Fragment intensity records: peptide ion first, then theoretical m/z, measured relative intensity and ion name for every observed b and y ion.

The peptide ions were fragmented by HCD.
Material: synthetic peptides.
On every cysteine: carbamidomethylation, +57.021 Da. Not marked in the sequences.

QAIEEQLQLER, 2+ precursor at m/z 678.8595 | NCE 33
1228.6532(11) y(10)+
1157.6161(62) y(9)+
1044.5320(78) y(8)+
915.4894(71) y(7)+
786.4468(37) y(6)+
658.3882(36) y(5)+
545.3042(23) y(4)+
417.2456(10) y(3)+
313.1870(22) b(3)+
304.1616(12) y(2)+
200.1030(27) b(2)+
175.1190(100) y(1)+

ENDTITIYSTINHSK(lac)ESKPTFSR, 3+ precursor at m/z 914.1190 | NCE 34
1790.9032(7) y(15)+
1602.8235(9) y(13)+
1489.7394(40) y(12)+
1375.6964(35) y(11)+
1249.1321(6) y(21)++
1238.6376(57) y(10)+
1191.6187(10) y(20)++
1151.6055(31) y(9)+
1141.0947(26) y(19)++
1084.5527(100) y(18)++
1067.5186(9) b(18)++
1034.0289(36) y(17)++
977.4869(93) y(16)++
959.9551(5) b(16)++
951.4894(21) y(8)+
895.9552(55) y(15)++
852.4392(22) y(14)++
822.4468(29) y(7)+
801.9153(12) y(13)++
745.3734(19) y(12)++
735.4148(11) y(6)+
688.3519(30) y(11)++
607.3198(77) y(5)+
573.2515(6) b(5)+
460.1674(26) b(4)+
359.1198(11) b(3)+
262.1510(8) y(2)+
244.0928(12) b(2)+
175.1190(28) y(1)+

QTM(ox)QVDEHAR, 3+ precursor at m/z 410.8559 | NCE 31
854.4115(17) y(7)+
726.3529(26) y(6)+
719.3029(1) b(6)+
627.2845(100) y(5)+
604.2759(7) b(5)+
512.2576(51) y(4)+
501.2271(20) y(8)++
493.2058(22) b(8)++
427.7094(18) y(7)++
383.2150(48) y(3)+
377.1489(21) b(3)+
363.6801(45) y(6)++
314.1459(81) y(5)++
256.6324(59) y(4)++
246.1561(86) y(2)+
192.1111(76) y(3)++
175.1190(85) y(1)+

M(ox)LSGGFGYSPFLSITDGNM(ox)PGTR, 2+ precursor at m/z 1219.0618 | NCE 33
1608.7687(20) y(15)+
1521.7366(41) y(14)+
1424.6838(12) y(13)+
1277.6155(18) y(12)+
1164.5314(48) y(11)+
1077.4994(29) y(10)+
964.4153(39) y(9)+
863.3676(11) y(8)+
829.3549(11) b(8)+
748.3406(88) y(7)+
462.2017(12) b(5)+
430.2408(100) y(4)+
348.1588(29) b(3)+
261.1267(66) b(2)+
175.1190(52) y(1)+